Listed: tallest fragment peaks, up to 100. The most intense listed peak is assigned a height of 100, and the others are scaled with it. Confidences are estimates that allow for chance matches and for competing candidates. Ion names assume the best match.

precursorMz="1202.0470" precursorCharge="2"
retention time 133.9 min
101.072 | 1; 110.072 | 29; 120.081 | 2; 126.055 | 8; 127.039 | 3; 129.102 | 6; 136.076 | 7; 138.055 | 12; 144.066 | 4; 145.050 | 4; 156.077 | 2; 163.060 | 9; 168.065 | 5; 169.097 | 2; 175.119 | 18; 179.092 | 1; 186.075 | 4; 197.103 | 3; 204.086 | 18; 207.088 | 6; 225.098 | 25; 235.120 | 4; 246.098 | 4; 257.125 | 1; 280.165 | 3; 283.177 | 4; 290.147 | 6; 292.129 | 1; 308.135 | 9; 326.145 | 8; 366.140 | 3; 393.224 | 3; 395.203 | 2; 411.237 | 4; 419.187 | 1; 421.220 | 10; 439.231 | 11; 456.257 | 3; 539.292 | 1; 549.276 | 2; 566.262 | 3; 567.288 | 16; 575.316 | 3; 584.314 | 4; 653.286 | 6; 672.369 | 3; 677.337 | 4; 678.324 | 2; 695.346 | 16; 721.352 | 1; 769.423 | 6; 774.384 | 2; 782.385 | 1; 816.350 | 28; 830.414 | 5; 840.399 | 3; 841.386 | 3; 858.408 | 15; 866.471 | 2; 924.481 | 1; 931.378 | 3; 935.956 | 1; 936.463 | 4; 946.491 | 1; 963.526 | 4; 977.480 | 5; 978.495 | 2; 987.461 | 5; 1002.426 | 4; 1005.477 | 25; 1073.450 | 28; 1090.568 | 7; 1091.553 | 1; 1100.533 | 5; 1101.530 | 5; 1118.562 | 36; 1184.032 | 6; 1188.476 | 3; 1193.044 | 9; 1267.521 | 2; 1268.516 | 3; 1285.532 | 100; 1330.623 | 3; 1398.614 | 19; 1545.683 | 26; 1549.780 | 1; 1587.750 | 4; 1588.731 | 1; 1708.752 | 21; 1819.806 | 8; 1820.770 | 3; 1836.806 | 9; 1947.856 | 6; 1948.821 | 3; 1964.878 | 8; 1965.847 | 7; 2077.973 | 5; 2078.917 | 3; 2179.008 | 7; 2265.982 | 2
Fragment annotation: {"y1 +R": 175.12, "y2 +D": 290.15, "y3 +E": 419.19, "y4 +F": 566.26, "y5 +S": 653.29, "y6 +Y": 816.35, "y7 +D": 931.38, "y8 +A": 1002.43, "y9 +A": 1073.45, "y10 +D": 1188.48, "y11 +P": 1285.53, "y12 +I": 1398.61, "y13 +F": 1545.68, "y14 +Y": 1708.75, "y15 +Q": 1836.81, "y16 +Q": 1964.88, "y17 +I": 2077.97, "y18 +T": 2179.01, "b2 +HS": 225.10, "b3 +T": 326.15, "b4 +I": 439.23, "b5 +Q": 567.29, "b6 +Q": 695.35, "b7 +Y": 858.41, "b8 +F": 1005.48, "b9 +I": 1118.56, "b11 +PD": 1330.62, "b14 +AAD": 1587.75, "y11-H2O": 1267.52, "y11-NH3": 1268.52, "y16-NH3": 1947.86, "b2-H2O": 207.09, "b3-H2O": 308.14, "b4-H2O": 421.22, "b5-H2O": 549.28, "b6-H2O": 677.34, "b6-NH3": 678.32, "b7-H2O": 840.40, "b7-NH3": 841.39, "b8-H2O": 987.46, "b9-NH3": 1101.53, "b16-H2O": 1819.81, "a2": 197.10, "a4": 411.24, "a5": 539.29, "a7": 830.41, "a8": 977.48, "a9": 1090.57, "prec-H2O++": 1193.04, "internal-QQ": 257.13, "internal-QY": 292.13, "imm(Q)": 101.07, "imm(H)": 110.07, "imm(F)": 120.08, "imm(Y)": 136.08}
Putative peptide: HSTIQQYFIPDAADYSFEDR, almost certain
Mods: none
Molecular formula: C108H151N27O36
Error: -0.9 ppm
Explained intensity: 77%
Residues whose order the peaks leave open: H1-S2

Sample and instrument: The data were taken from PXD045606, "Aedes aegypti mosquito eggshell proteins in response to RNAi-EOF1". Organism: Aedes aegypti aegypti. Protease: trypsin. Measurements were performed with Q Exactive Plus as the instrument.